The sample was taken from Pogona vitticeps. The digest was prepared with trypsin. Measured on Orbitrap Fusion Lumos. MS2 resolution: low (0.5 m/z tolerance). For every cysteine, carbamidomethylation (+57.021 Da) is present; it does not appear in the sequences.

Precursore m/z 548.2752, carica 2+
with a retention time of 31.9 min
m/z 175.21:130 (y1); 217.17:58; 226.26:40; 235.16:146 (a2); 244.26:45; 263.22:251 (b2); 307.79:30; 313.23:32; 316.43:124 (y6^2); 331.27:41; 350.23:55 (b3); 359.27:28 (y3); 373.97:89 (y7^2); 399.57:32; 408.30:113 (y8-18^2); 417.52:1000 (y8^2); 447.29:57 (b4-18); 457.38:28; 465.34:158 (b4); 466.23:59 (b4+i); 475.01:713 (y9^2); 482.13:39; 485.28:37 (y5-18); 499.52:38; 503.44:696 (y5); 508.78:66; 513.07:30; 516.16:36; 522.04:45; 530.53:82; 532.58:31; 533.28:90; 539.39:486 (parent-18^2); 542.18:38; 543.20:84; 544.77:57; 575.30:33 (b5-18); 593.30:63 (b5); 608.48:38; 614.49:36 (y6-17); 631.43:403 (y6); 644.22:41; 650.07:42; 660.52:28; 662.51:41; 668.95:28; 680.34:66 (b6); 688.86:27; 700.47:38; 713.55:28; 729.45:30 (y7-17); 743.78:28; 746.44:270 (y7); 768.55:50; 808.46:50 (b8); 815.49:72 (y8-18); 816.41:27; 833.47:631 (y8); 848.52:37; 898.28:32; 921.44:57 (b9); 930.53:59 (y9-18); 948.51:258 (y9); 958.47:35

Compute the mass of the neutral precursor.
That works out to 1094.536 Da: (m/z − 1.00728) × 2.

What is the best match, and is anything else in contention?
FDSDKSGAIR [99%]